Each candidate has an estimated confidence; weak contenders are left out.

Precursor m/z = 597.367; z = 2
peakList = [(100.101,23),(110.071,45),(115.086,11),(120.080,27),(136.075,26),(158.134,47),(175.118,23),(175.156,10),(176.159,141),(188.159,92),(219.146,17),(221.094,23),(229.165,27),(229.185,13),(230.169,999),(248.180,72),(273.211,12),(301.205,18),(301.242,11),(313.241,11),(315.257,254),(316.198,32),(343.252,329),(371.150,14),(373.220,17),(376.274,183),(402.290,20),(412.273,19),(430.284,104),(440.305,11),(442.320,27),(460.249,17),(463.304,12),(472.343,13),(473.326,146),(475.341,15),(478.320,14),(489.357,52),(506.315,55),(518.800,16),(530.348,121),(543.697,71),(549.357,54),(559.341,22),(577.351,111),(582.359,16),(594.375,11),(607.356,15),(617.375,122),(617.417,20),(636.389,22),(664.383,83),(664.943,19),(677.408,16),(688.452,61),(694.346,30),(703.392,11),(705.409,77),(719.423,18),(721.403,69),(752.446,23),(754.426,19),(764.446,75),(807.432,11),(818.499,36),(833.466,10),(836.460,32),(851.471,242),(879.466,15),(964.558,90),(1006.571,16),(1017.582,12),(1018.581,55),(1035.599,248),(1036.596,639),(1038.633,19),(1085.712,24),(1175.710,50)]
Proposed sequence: [TMT6plex]-ISFSGPK[TMT6plex]
Reliability: firm
Intensity explained: 54% | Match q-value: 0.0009 | From protein: Rab GTPase-activating protein 1 (NEMVEDRAFT_v1g192360, A7SQA7) | Position in protein: 886-892 | Organism: Nematostella vectensis | Observed mass: 1192.719 Da
Assignments: 376.274 -> y1, 473.326 -> y2, 530.348 -> y3, 617.375 -> y4, 764.446 -> y5, 851.471 -> y6, 343.252 -> b1, 430.284 -> b2, 577.351 -> b3, 664.383 -> b4, 721.403 -> b5, 833.466 -> y6-H2O, 412.273 -> b2-H2O, 559.341 -> b3-H2O, 703.392 -> b5-H2O, 315.257 -> a1, 402.290 -> a2, 549.357 -> a3, 636.389 -> a4, 120.080 -> imm F, 230.169 -> intact tag

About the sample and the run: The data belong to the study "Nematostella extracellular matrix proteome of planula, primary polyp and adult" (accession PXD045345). Sample species: Nematostella vectensis. Proteolysis: trypsin. What were the spectra measured on? Q Exactive.